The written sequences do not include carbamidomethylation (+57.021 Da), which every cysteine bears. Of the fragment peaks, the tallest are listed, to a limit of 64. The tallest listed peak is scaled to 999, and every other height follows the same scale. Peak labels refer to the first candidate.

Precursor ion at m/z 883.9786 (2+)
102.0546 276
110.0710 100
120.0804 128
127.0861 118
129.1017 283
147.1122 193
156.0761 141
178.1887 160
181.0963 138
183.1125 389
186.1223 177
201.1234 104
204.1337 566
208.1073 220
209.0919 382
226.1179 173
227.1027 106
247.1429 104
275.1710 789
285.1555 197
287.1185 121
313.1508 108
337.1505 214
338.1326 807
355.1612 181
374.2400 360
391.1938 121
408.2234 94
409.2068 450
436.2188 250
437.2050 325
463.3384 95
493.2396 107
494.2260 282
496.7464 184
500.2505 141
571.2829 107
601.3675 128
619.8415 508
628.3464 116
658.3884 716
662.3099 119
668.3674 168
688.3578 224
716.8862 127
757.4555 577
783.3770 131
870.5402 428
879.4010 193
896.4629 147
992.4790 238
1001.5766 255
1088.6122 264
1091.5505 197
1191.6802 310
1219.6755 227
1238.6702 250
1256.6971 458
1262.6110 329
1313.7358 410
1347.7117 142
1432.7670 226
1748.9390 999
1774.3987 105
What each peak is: {"b3-NH3": 338.1326, "y3": 275.1710, "y7": 658.3884, "y8": 757.4555, "y2": 204.1337, "y13": 1256.6971, "y9": 870.5402, "y14": 1313.7358, "b2-NH3": 209.0919, "y4": 374.2400, "b13-H2O": 1262.6110, "b4-NH3": 437.2050, "y1-H2O": 129.1017, "b5-NH3": 494.2260, "immonium E": 102.0546, "y11": 1088.6122, "y10": 1001.5766, "b4-H2O": 436.2188, "b10-H2O": 992.4790, "b2-H2O": 208.1073, "b3-H2O": 337.1505, "int GNL": 285.1555, "b11-H2O": 1091.5505, "y1": 147.1122, "b9-H2O": 879.4010, "b3": 355.1612, "y2-H2O": 186.1223, "b2": 226.1179, "int PASMI": 500.2505, "y6": 601.3675, "b7-NH3": 662.3099, "int GPAS": 313.1508, "b5-H2O": 493.2396, "int PE": 227.1027}
Matches:
* QPEVGPASMIVGNLVAGK (almost certain)
Calculated monoisotopic mass: 1765.9397 Da; Precursor error: +1.7 ppm; Backbone bonds with an ion: 14 of 17; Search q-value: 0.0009; Residues the ladder does not order: Q1-P2, P6-A7, N13-L14

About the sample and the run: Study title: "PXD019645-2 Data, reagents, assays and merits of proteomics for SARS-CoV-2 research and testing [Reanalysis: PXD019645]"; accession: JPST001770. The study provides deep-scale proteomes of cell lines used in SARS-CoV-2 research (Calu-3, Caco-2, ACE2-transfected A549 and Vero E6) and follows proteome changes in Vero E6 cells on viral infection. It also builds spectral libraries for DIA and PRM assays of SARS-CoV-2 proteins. Peptides were generated by digestion with trypsin. The spectra were recorded on Orbitrap Fusion Lumos.